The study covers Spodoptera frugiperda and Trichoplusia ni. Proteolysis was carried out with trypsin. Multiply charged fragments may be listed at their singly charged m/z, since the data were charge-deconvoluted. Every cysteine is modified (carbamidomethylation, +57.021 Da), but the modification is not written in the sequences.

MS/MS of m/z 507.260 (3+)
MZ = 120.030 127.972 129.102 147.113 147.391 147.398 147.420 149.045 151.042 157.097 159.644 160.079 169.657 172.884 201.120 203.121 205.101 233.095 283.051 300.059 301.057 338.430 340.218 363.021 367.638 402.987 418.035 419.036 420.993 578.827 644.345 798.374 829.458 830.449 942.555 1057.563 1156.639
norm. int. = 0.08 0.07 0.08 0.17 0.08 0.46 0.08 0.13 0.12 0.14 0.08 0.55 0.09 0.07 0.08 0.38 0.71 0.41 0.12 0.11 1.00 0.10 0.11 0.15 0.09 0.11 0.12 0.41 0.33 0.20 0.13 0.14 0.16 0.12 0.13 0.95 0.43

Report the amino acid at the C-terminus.
That is lysine (K).

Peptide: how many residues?
Peptide length = 13 residues.

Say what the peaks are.
147.113: y1, 829.458: y7, 942.555: y8, 1057.563: y9, 1156.639: y10, 578.827: y10^2+, 644.345: y11^2+, 233.095: b2, 129.102: y1-18, 205.101: a2

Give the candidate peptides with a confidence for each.
MTMVDIDHAFVLK
Confidence: 0.99

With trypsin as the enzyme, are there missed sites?
None present.

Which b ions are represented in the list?
b2.